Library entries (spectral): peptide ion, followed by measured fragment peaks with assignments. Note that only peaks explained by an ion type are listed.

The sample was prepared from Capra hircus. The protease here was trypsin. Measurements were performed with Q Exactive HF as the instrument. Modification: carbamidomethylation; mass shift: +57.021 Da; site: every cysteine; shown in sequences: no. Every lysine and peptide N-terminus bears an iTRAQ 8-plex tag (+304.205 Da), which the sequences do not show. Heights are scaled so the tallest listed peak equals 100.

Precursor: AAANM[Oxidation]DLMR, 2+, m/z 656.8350
873.425	77 <y8-CH4SO>
830.422	43 <b6-CH4SO>
632.360	16 <b4>
624.838	66 <precursor-CH4SO++>
604.373	10 <a4>
534.269	18 <y4>
518.321	24 <b3>
447.283	35 <b2>
419.242	100 <y3>
402.218	10 <y3-NH3>
376.246	84 <b1>
348.251	11 <a1>
305.210	32 <cleaved tag>
289.133	22 <y2-NH3>
175.119	84 <y1>
158.093	18 <y1-NH3>
104.053	10 <imm M>
Match confidence: 99%

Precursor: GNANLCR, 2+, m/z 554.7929
747.362	18 <y6>
661.360	33 <b4>
547.312	24 <b3>
545.250	25 <y4-NH3>
476.273	40 <b2>
362.231	26 <b1>
318.123	37 <y2-NH3>
175.119	100 <y1>
158.093	24 <y1-NH3>
133.044	18 <imm C(cam)>
112.087	32 <imm R-NH3>
Match confidence: 95%